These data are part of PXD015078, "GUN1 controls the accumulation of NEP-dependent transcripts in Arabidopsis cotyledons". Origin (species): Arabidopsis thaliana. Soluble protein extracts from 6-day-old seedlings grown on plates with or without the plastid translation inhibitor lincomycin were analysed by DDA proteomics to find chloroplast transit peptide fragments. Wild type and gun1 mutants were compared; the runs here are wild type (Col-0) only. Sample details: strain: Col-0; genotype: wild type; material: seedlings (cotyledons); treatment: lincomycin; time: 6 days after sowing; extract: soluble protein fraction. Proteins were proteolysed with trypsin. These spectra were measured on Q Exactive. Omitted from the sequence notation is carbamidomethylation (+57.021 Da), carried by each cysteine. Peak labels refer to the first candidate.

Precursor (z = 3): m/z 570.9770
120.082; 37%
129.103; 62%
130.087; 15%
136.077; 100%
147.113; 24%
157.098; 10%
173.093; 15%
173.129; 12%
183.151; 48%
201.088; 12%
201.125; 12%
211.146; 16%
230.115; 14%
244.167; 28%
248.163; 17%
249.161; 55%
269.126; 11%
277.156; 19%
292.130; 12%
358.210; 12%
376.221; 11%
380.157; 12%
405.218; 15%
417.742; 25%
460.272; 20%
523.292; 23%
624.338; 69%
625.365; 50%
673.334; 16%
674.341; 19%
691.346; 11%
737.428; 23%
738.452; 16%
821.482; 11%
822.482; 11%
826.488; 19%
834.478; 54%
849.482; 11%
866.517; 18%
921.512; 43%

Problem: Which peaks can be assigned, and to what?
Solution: 147.113: y1+, 248.163: y2+, 376.221: y3+, 523.292: y4+, 624.338: y5+, 737.428: y6+, 834.478: y7+, 417.742: y7++, 921.512: y8+, 277.156: b2+, 405.218: b3+, 691.346: b6+, 129.103: y1-H2O+, 130.087: y1-NH3+, 358.210: y3-H2O+, 673.334: b6-H2O+, 249.161: a2+, 173.129: int(TV-CO), 183.151: int(PI-CO), 201.125: int(TV), 211.146: int(PI), 230.115: int(QT), 292.130: int(YQ), 120.082: Imm-F, 136.077: Imm-Y

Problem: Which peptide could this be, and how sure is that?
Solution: IYQGQTVSPITFQTK
Probability correct: 99%

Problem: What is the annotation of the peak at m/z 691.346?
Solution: The ion observed at m/z 691.346 is b6+. It represents the first 6 residues (IYQGQT), charge 1+.

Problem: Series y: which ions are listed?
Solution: y1, y2, y3, y4, y5, y6, y7 and y8.